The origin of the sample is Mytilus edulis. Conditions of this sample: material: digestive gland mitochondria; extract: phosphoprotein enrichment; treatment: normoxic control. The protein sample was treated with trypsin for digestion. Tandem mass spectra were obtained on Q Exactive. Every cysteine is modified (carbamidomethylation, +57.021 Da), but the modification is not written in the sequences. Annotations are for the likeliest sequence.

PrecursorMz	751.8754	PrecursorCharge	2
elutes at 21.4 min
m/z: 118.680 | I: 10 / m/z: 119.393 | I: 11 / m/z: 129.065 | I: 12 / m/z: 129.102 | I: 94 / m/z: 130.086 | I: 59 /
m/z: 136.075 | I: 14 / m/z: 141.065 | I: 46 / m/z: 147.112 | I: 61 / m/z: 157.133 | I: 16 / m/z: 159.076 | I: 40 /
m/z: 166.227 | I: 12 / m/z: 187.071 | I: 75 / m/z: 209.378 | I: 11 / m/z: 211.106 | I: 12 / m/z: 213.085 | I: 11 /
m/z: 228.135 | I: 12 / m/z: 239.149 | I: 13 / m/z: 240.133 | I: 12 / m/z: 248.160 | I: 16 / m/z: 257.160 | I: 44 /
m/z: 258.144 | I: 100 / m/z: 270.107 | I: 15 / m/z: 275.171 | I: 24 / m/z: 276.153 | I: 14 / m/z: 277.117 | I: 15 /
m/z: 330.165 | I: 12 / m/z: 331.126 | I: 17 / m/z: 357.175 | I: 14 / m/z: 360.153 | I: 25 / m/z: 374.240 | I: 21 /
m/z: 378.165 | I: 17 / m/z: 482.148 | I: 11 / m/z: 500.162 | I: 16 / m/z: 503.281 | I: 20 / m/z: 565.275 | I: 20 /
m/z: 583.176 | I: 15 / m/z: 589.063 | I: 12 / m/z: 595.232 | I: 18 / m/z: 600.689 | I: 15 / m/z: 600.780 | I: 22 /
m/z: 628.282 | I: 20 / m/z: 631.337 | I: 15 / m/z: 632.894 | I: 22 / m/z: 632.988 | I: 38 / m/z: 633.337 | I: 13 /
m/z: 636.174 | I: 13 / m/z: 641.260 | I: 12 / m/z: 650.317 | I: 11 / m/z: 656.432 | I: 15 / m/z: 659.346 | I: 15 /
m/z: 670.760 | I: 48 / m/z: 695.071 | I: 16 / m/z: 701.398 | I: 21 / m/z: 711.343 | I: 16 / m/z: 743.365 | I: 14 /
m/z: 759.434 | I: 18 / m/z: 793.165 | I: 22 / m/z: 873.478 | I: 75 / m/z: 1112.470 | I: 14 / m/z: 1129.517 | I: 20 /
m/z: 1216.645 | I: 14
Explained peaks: y1-H2O at 129.102, y1-NH3 at 130.086, y1 at 147.112, a2 at 159.076, b2 at 187.071, int NI at 228.135, y2-H2O at 257.160, y2-NH3 at 258.144, b3-H2O at 270.107, y2 at 275.171, int TDN at 331.126, int QEV at 357.175, y3 at 374.240, b5-NH3 at 500.162, y4 at 503.281, y5 at 631.337, precursor-NH3++ at 743.365, y6 at 759.434, y7 at 873.478, b10 at 1129.517
Potential peptides: {"GETDNINKQEVQK": "very strong, 99%"}
Mods: none | Elemental formula: C61H103N19O25 | Precursor mass error: -0.7 ppm | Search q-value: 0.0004 | Measured neutral mass: 1501.736 Da